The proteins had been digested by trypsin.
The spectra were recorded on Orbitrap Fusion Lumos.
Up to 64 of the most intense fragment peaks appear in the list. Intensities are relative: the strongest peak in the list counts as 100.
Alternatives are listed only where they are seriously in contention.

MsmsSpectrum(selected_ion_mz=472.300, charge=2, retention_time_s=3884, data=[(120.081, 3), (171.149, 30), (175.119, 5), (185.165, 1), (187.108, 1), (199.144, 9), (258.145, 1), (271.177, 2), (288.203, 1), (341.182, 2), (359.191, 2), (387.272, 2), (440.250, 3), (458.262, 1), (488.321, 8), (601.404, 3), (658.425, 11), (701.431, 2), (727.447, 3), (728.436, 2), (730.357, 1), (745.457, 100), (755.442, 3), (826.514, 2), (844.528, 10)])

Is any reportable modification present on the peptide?
No, none to report.

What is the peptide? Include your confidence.
VVSGLTVLR - very high, 99%

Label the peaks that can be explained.
171.15: a(2)
175.12: y(1)
187.11: int. VS
199.14: b(2)
258.15: int. SGL
271.18: y(2)-NH3
288.20: y(2)
359.19: int. SGLT
387.27: y(3)
488.32: y(4)
601.40: y(5)
658.43: y(6)
727.45: y(7)-H2O
728.44: y(7)-NH3
745.46: y(7)
826.51: y(8)-H2O
844.53: y(8)